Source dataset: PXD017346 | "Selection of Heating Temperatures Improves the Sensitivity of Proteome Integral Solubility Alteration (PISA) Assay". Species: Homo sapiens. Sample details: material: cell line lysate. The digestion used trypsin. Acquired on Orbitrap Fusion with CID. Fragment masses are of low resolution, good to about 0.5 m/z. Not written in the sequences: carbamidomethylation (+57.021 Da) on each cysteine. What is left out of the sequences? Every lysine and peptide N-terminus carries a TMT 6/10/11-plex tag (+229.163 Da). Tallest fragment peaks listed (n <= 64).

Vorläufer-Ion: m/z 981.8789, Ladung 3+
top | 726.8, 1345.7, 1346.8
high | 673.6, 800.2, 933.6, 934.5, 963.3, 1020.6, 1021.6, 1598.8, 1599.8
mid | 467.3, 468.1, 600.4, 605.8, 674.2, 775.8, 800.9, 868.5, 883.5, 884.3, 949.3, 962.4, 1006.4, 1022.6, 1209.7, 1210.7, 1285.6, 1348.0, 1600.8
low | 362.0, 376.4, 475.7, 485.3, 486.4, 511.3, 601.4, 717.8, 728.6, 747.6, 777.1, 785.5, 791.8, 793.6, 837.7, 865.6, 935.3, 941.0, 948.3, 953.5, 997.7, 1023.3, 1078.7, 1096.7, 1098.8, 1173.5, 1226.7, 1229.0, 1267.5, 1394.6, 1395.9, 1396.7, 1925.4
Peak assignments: y1+ = 376.4, y6+ = 933.6, y7+ = 1020.6, y10+ = 1345.7, y10++ = 673.6, y12++ = 775.8, b3+ = 485.3, b4+ = 600.4, b7+ = 883.5, b9+ = 1096.7, b10+ = 1209.7, b13++ = 726.8, b14+ = 1598.8, b14++ = 800.2, b17++ = 962.4, b18++ = 1006.4, b7-H2O+ = 865.6, b9-H2O+ = 1078.7, b17-H2O++ = 953.5, b3-H2O+ or y6++ = 467.3, b7+ M+1 = 884.3, y6+ M+1 = 934.5, y7+ M+1 = 1021.6, b10+ M+1 = 1210.7, y10+ M+1 = 1346.8
Candidate: LAADPSVVNLGQGFPDISPPTYVK
Confidence: 90%
Formula: C130[13C]8H217N29[15N]2O39 | Mass error: -0.4 ppm | Backbone bonds with an ion: 11 of 23 | Order not shown by the fragments: L1-A3, P5-V7, V8-N9, G11-Q12, P15-I17, P19-V23